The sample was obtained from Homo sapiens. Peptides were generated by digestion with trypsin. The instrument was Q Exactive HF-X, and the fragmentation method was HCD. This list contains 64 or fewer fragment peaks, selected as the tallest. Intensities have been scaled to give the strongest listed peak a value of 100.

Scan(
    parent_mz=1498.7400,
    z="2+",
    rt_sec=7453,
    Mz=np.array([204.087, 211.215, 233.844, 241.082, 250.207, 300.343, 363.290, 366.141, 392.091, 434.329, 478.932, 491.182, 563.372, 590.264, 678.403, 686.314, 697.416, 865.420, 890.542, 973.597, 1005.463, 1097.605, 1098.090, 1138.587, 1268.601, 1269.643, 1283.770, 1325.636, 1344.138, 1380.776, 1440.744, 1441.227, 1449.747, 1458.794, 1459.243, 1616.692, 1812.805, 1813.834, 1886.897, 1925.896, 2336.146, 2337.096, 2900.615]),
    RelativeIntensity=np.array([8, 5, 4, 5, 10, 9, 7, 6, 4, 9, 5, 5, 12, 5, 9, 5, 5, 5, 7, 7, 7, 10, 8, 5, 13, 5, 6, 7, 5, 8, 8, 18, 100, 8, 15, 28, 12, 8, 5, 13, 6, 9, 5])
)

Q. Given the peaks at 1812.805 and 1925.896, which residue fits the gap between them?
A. Subtraction gives 113.091, which matches the residue mass of leucine or isoleucine (L/I) (113.084).

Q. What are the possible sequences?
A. DVNNFDQDFTR(+6.02)EEPVLT(+79.97)LVDEAIVK(+4.03)
Confidence: 99%
Lower-ranked matches: -

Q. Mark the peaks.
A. prec-H3PO4^2 at 1449.747; b13 at 1616.692; y24^2 at 1441.227; b22-H3PO4^2 at 1268.601; b16 at 1925.896; y5 at 563.372; b15 at 1812.805; y19-H3PO4^2 at 1097.605; y2 at 250.207; y4 at 434.329; y6 at 678.403; y12 at 1380.776; y9-H3PO4 at 973.597; y22-H2O^2 at 1325.636; y3 at 363.290; y8 at 890.542; b20-H3PO4 at 2336.146; b5 at 590.264

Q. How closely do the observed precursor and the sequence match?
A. From the calculated m/z, 1498.7303, an error of +6.5 ppm follows.